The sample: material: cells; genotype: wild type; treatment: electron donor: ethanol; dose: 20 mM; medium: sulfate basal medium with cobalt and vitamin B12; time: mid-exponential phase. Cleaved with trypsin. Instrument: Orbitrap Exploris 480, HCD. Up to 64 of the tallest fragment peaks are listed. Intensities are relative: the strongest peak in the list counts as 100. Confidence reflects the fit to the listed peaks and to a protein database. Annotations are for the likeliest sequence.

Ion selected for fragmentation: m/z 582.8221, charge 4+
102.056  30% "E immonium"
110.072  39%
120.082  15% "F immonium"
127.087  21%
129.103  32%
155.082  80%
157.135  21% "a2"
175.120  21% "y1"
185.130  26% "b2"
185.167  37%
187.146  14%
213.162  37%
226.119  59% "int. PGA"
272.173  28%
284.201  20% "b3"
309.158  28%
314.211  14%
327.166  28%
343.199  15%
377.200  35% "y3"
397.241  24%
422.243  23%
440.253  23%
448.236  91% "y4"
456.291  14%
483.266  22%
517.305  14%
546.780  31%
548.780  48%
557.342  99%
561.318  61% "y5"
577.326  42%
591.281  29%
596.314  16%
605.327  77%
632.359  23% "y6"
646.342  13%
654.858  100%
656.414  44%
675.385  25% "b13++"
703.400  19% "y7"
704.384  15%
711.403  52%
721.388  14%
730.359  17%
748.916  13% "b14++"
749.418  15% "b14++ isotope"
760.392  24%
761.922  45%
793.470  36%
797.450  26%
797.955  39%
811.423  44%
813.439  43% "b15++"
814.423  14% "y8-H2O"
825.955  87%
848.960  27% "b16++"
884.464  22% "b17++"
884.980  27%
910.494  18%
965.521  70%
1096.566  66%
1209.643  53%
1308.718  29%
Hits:
1. IAVVNKLDRPGADFEAALAAMR (0.90)
Mods: none
Molecular formula: C102H170N30O30S